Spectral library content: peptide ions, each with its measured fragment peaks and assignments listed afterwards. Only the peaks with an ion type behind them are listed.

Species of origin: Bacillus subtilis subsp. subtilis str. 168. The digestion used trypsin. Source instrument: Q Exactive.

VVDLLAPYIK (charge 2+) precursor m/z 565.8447
ion 129.1022: 18 = y1-H2O
ion 130.0866: 5 = y1-NH3
ion 147.1124: 10 = y1
ion 171.1493: 100 = a2
ion 199.1443: 22 = b2
ion 201.1230: 12 = internal DL-CO
ion 229.1184: 6 = internal DL
ion 260.1968: 15 = y2
ion 261.1231: 15 = internal PY
ion 314.1711: 25 = b3
ion 342.2036: 9 = internal DLL
ion 520.3132: 38 = y4
ion 591.3467: 11 = y5
ion 704.4363: 8 = y6
ion 932.5426: 39 = y8
Est. probability: 99%

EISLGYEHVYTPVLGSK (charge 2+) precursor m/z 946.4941
ion 110.0715: 13 = imm(H)
ion 129.1023: 34 = y1-H2O
ion 130.0865: 17 = y1-NH3
ion 136.0757: 10 = imm(Y)
ion 147.1130: 35 = y1
ion 169.1333: 12 = internal PV-CO
ion 197.1289: 20 = internal PV
ion 201.1234: 9 = internal IS
ion 215.1390: 57 = a2
ion 225.1232: 10 = b2-H2O
ion 234.1451: 35 = y2
ion 243.1340: 28 = b2
ion 291.1660: 100 = y3
ion 312.1554: 47 = b3-H2O
ion 330.1661: 23 = b3
ion 404.2507: 74 = y4
ion 425.2391: 10 = b4-H2O
ion 482.2623: 8 = b5-H2O
ion 600.3715: 77 = y6
ion 701.4183: 26 = y7
ion 864.4819: 68 = y8
ion 911.4207: 9 = b8-H2O
ion 929.4369: 30 = b8
ion 937.4957: 9 = precursor-H2O 2+
ion 963.5532: 33 = y9
ion 1010.4910: 10 = b9-H2O
ion 1028.5020: 33 = b9
ion 1100.6039: 47 = y10
ion 1191.5704: 16 = b10
ion 1229.6527: 15 = y11
ion 1274.6072: 21 = b11-H2O
ion 1292.6206: 23 = b11
ion 1449.7378: 24 = y13
ion 1649.8448: 24 = y15
ion 1891.9829: 77 = precursor
Est. probability: 99%

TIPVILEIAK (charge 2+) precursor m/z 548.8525
ion 129.1027: 11 = y1-H2O
ion 130.0862: 7 = y1-NH3
ion 147.1132: 12 = y1
ion 187.1442: 100 = a2
ion 197.1285: 38 = b2-H2O
ion 201.1245: 3 = y2-NH3
ion 215.1396: 11 = b2
ion 218.1502: 6 = y2
ion 310.2132: 11 = internal IPV
ion 331.2357: 5 = y3
ion 356.2196: 8 = internal ILE
ion 441.7914: 4 = y8 2+
ion 460.2793: 4 = y4
ion 552.3416: 11 = internal PVILE
ion 573.3615: 8 = y5
ion 665.4229: 2 = internal PVILEI
ion 686.4437: 35 = y6
ion 785.5134: 11 = y7
ion 882.5638: 21 = y8
Est. probability: 99%